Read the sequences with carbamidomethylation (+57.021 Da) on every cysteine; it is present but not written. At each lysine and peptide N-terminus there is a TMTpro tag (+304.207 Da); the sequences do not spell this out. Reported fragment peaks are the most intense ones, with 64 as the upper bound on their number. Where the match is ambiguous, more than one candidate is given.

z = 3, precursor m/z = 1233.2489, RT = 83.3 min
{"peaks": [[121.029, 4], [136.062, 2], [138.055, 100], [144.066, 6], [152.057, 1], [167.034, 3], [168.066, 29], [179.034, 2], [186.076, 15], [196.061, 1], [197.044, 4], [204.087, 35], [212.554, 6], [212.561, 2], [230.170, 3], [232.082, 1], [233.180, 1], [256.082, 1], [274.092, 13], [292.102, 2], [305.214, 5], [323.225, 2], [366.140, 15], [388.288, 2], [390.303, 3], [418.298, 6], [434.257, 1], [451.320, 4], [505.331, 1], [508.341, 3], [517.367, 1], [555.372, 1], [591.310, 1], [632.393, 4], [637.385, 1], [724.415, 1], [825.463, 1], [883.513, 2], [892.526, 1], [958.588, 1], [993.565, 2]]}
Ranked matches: unassigned
Measured neutral mass: 3696.725 Da

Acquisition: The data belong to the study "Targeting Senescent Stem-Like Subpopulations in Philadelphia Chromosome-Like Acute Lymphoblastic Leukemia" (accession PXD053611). The sample comes from Mus musculus. Conditions of this sample: run type: fraction series; material: leukemia cells from xenograft; health: CRLF2-rearranged Ph-like B-cell acute lymphoblastic leukemia; treatment: ruxolitinib in vivo; extract: TiO2 phosphopeptide enrichment; mixed channels: ruxolitinib 0, 3, 7, 28, 56 days in two xenograft models; fraction: 20. The peptides come from proteins digested with trypsin. Instrument used: Q Exactive HF. Fragmentation used: HCD.